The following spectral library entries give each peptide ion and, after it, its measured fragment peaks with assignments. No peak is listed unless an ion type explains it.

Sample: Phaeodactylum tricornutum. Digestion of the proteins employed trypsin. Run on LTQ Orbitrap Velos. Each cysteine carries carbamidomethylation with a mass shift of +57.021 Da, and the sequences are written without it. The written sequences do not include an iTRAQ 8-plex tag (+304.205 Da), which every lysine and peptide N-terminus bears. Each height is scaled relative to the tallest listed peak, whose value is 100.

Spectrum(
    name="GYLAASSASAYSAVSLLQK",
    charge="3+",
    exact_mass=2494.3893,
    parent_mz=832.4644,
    data=[(136.075,68.2,"imm Y"),(159.076,12.7,"internal AS"),(201.120,5.7,"internal SL"),(305.208,24.0,"whole tag"),(451.314,81.5,"y1"),(525.294,16.6,"b2"),(561.361,17.1,"y2-H2O"),(562.345,30.9,"y2-NH3"),(579.372,74.3,"y2"),(638.376,27.9,"b3"),(692.457,90.2,"y3"),(709.416,37.0,"b4"),(780.448,53.2,"b5"),(805.542,33.2,"y4"),(849.474,7.6,"b6-H2O"),(867.485,32.8,"b6"),(875.555,7.1,"y5-NH3"),(892.569,100.0,"y5"),(936.505,20.3,"b7-H2O"),(954.511,12.2,"b7"),(991.637,35.0,"y6"),(1007.544,8.8,"b8-H2O"),(1025.548,26.9,"b8"),(1062.682,18.0,"y7"),(1094.577,21.0,"b9-H2O"),(1112.581,30.7,"b9"),(1149.709,24.0,"y8"),(1165.606,23.2,"b10-H2O"),(1183.619,46.7,"b10"),(1312.756,7.6,"y9"),(1346.676,22.7,"b11"),(1433.717,5.8,"b12"),(1486.727,6.9,"b13-H2O")]
)
Confidence: very high, 99%

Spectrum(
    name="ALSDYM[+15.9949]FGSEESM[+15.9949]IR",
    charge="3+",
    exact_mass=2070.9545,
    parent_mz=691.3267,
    data=[(102.055,3.4,"imm E"),(136.076,100.0,"imm Y"),(175.119,19.4,"y1"),(189.087,3.1,"internal SE-CO"),(203.066,3.8,"internal SD"),(205.097,3.8,"internal FG"),(217.082,3.7,"internal SE"),(288.203,7.0,"y2"),(305.210,11.3,"whole tag"),(311.107,4.8,"internal YM[+15.9949]"),(352.132,3.2,"internal M[+15.9949]FG"),(376.247,38.4,"b1"),(426.134,3.0,"internal DYM[+15.9949]"),(435.238,3.8,"y3"),(458.274,10.3,"y4-CH4SO"),(489.330,28.9,"b2"),(522.270,15.3,"y4"),(558.354,4.7,"b3-H2O"),(576.363,11.6,"b3"),(587.313,12.7,"y5-CH4SO"),(651.314,21.7,"y5"),(669.992,5.5,"precursor-CH4SO+++"),(673.380,5.0,"b4-H2O"),(716.357,10.6,"y6-CH4SO"),(780.357,13.5,"y6"),(803.389,18.4,"y7-CH4SO"),(826.457,10.6,"a5"),(854.453,71.6,"b5"),(860.410,44.9,"y8-CH4SO"),(867.388,20.8,"y7"),(906.392,6.7,"y8-H2O"),(924.410,41.4,"y8"),(937.488,7.4,"b6-CH4SO"),(1001.490,32.6,"b6"),(1007.479,31.4,"y9-CH4SO"),(1053.462,4.1,"y9-H2O"),(1054.461,4.8,"y9-H2O 13C"),(1071.477,26.8,"y9")]
)
Confidence: very high, 99%

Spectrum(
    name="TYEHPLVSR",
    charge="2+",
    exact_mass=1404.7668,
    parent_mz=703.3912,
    data=[(110.071,100.0,"imm H"),(112.087,7.1,"imm R-NH3"),(136.076,19.3,"imm Y"),(175.119,60.2,"y1"),(245.124,11.2,"y2-NH3"),(262.151,12.6,"y2"),(310.212,17.1,"internal PLV"),(344.192,8.8,"y3-NH3"),(348.202,4.5,"internal HPL"),(361.222,8.8,"y3"),(406.257,17.0,"b1"),(418.213,20.2,"b4++"),(430.172,9.0,"internal YEH"),(466.740,6.0,"b5++"),(474.304,4.7,"y4"),(541.326,8.3,"a2"),(551.310,5.7,"b2-H2O"),(554.330,18.7,"y5-NH3"),(569.324,7.2,"b2"),(571.356,68.0,"y5"),(670.375,8.0,"a3"),(690.405,6.9,"y6-H2O"),(691.392,5.0,"y6-NH3"),(698.361,41.6,"b3"),(708.415,58.8,"y6"),(807.430,13.0,"a4"),(819.443,4.4,"y7-H2O"),(835.419,17.9,"b4"),(837.458,14.0,"y7"),(1000.519,28.0,"y8")]
)
Confidence: very high, 99%

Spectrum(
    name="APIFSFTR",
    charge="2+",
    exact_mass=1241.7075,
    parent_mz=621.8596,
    data=[(112.087,6.9,"imm R-NH3"),(158.092,12.1,"y1-NH3"),(175.119,51.5,"y1"),(259.140,23.5,"y2-NH3"),(276.167,7.9,"y2"),(348.250,11.7,"a1"),(358.212,16.4,"internal PIF"),(376.246,89.5,"b1"),(406.208,11.1,"y3-NH3"),(423.237,7.4,"y3"),(445.243,9.5,"internal PIFS"),(473.296,3.6,"b2"),(483.220,3.7,"internal FSFT"),(493.240,5.2,"y4-NH3"),(510.264,13.3,"y4"),(558.392,3.4,"a3"),(586.382,13.4,"b3"),(640.308,8.5,"y5-NH3"),(657.336,26.3,"y5"),(733.458,3.3,"b4"),(770.419,14.1,"y6"),(849.461,6.5,"y7-H2O"),(850.452,12.4,"y7-NH3"),(867.471,100.0,"y7")]
)
Confidence: very high, 99%

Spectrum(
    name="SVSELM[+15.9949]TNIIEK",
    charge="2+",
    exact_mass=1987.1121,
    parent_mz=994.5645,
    data=[(216.098,12.7,"internal TN"),(305.209,33.1,"whole tag"),(330.166,5.0,"internal SEL"),(344.163,13.6,"internal LM[+15.9949]T-H2O"),(362.173,9.0,"internal LM[+15.9949]T"),(363.134,7.4,"internal M[+15.9949]TN"),(364.248,5.6,"a1"),(392.241,100.0,"b1"),(451.315,73.5,"y1"),(463.315,29.4,"a2"),(473.298,19.8,"b2-H2O"),(476.212,4.2,"internal LM[+15.9949]TN"),(491.310,47.8,"b2"),(550.345,4.6,"a3"),(560.335,14.4,"b3-H2O"),(578.343,41.9,"b3"),(580.357,44.1,"y2"),(679.390,26.0,"a4"),(689.375,22.9,"b4-H2O"),(693.441,36.1,"y3"),(707.385,93.8,"b4"),(792.476,21.5,"a5"),(806.523,13.2,"y4"),(820.469,78.6,"b5"),(903.502,29.1,"b6-CH4SO"),(920.570,19.3,"y5"),(962.554,8.3,"precursor-CH4SO++"),(967.508,12.3,"b6"),(1004.549,8.0,"b7-CH4SO"),(1021.619,12.1,"y6"),(1050.550,5.2,"b7-H2O"),(1068.537,11.3,"b7"),(1118.595,46.1,"b8-CH4SO"),(1182.594,23.8,"b8"),(1231.675,20.4,"b9-CH4SO"),(1295.682,7.1,"b9"),(1344.765,7.2,"b10-CH4SO"),(1473.808,5.1,"b11-CH4SO"),(1532.884,4.8,"y11-CH4SO")]
)
Confidence: very high, 99%